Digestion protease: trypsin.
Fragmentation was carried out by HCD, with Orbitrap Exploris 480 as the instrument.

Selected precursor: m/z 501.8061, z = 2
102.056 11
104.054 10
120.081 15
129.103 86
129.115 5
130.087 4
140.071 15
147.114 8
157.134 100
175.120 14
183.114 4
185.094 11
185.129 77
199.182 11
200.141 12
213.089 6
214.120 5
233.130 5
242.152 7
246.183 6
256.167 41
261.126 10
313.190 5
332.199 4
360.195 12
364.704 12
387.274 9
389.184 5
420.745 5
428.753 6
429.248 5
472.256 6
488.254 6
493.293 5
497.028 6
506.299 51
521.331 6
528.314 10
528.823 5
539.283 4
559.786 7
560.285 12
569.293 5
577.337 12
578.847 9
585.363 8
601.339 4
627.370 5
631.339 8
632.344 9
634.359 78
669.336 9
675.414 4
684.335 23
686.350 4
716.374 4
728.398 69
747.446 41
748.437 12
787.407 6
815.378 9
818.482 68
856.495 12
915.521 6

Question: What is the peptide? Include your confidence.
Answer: ALALGAPYVK
Probability correct: 99%

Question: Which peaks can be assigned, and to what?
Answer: y1-H2O 129.103 | y1-NH3 130.087 | y1 147.114 | a2 157.134 | b2 185.129 | int PY-CO 233.130 | int ALG 242.152 | y2 246.183 | b3 256.167 | int PY 261.126 | int ALGA 313.190 | int PYV 360.195 | int GAPY 389.184 | precursor-NH3++ 493.293 | y4 506.299 | y5 577.337 | y6 634.359 | y7 747.446 | y8 818.482 | b9 856.495

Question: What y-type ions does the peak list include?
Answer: y1, y2, y4, y5, y6, y7 and y8.

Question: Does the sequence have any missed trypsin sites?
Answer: None.

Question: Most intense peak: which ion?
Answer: That's a2 at m/z 157.134, in other words the first 2 residues (AL), charge 1+, minus CO.

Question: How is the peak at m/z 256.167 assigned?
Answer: The annotation at m/z 256.167 is b3, which stands for the first 3 residues (ALA), charge 1+.